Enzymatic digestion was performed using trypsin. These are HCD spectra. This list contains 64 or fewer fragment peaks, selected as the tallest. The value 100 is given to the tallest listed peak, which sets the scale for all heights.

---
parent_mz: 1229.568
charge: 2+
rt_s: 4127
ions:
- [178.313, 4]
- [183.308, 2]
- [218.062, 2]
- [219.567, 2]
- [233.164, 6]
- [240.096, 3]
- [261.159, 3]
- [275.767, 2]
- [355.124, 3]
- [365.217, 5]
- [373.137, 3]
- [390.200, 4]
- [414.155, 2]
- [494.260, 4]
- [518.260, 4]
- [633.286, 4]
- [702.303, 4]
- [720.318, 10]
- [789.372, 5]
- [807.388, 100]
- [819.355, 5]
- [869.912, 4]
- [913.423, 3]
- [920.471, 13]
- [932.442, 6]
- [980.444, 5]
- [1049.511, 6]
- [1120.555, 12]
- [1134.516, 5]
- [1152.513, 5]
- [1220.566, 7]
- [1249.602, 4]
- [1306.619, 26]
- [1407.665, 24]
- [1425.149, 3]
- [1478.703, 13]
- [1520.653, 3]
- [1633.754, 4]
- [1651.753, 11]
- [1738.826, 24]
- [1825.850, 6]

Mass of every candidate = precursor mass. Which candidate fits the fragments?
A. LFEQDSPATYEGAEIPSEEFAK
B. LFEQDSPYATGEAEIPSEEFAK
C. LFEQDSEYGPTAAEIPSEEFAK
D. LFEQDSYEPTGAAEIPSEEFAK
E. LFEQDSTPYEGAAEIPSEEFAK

Choice B, LFEQDSPYATGEAEIPSEEFAK. Matched b and y fragment ions: 18 for A, 22 for B, 16 for C, 16 for D and 16 for E.

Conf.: very strong
Peak labels: 233.164 (a2); 261.159 (b2); 355.124 (int(EQD-H2O)); 365.217 (y3); 373.137 (int(EQD)); 390.200 (b3); 494.260 (y4); 518.260 (b4); 633.286 (b5); 702.303 (b6-H2O); 720.318 (b6); 789.372 (y7-H2O); 807.388 (y7); 869.912 (y16²⁺); 913.423 (y17²⁺); 920.471 (y8); 980.444 (b8); 1049.511 (y9); 1120.555 (y10); 1134.516 (b10-H2O); 1152.513 (b10); 1220.566 (p-H2O²⁺); 1249.602 (y11); 1306.619 (y12); 1407.665 (y13); 1478.703 (y14); 1520.653 (b14-H2O); 1633.754 (b15-H2O); 1651.753 (b15); 1738.826 (y16); 1825.850 (y17)